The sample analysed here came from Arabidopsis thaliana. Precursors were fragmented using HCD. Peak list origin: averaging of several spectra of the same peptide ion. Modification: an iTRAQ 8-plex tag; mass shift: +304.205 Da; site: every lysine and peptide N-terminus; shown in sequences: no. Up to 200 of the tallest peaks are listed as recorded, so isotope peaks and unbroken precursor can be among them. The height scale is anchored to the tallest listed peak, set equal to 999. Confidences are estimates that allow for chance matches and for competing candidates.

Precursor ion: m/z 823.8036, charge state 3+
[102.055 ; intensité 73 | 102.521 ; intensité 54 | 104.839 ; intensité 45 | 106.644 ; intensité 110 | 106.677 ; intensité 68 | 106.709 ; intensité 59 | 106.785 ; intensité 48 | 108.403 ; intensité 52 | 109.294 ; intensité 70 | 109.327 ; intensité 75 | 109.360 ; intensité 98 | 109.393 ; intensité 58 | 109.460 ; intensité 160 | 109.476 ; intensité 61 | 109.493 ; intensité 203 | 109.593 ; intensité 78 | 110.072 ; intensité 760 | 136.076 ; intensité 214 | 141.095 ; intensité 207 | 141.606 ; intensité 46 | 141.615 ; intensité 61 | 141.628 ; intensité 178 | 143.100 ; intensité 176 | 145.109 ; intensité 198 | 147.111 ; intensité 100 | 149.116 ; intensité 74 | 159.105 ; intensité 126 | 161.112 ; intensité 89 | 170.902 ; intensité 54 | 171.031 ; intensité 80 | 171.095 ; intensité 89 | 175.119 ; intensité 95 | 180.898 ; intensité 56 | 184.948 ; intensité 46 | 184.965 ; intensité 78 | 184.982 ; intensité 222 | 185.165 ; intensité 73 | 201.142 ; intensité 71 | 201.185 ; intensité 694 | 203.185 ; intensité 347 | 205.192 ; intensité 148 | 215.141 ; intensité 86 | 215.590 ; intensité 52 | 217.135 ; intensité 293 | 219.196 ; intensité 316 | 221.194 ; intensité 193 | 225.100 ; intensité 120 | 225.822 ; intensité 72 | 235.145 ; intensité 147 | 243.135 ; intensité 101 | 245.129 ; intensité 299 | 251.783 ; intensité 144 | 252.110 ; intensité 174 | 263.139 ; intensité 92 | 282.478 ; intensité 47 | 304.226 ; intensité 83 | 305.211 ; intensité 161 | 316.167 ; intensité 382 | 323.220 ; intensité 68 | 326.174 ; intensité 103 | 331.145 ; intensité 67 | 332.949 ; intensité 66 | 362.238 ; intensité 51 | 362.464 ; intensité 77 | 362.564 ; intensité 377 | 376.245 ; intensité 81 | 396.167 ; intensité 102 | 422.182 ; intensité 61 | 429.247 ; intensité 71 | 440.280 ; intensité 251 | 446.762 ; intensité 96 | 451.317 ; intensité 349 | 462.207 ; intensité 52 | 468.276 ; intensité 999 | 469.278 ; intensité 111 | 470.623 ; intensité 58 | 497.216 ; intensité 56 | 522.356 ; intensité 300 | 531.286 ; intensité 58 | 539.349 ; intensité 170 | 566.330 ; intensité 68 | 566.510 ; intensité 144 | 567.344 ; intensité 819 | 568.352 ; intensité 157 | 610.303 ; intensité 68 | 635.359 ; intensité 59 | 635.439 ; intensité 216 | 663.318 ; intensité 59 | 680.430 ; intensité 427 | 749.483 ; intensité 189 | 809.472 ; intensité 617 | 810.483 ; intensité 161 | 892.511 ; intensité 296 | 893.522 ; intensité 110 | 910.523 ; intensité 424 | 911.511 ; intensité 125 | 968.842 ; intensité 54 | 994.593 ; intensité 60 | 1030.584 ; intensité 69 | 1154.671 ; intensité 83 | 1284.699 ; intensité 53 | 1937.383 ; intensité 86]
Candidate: YVLETPFALTGSHNLAK
Est. probability: 0.99
Monoisotopic mass: 2468.3889 Da
Explained intensity: 47%
Protein: PsbP domain-containing protein 6, chloroplastic (PPD6, Q9LXX5)
Residues the ladder does not order: P6-L9, G11-H13
Peaks accounted for: 102.055 -> immonium E, 110.072 -> immonium H, 136.076 -> immonium Y, 305.211 -> whole tag, 316.167 -> internal-PFA, 396.167 -> internal-GSHN, 429.247 -> internal-PFAL, 440.280 -> a1, 451.317 -> y1, 468.276 -> b1, 469.278 -> b1 13C, 522.356 -> y2, 539.349 -> a2, 566.330 -> y8^2+, 567.344 -> b2, 568.352 -> b2 13C, 635.439 -> y3, 680.430 -> b3, 749.483 -> y4, 809.472 -> b4, 810.483 -> b4 13C, 892.511 -> b5-H2O, 893.522 -> b5-H2O 13C, 910.523 -> b5, 911.511 -> b5 13C, 1030.584 -> y7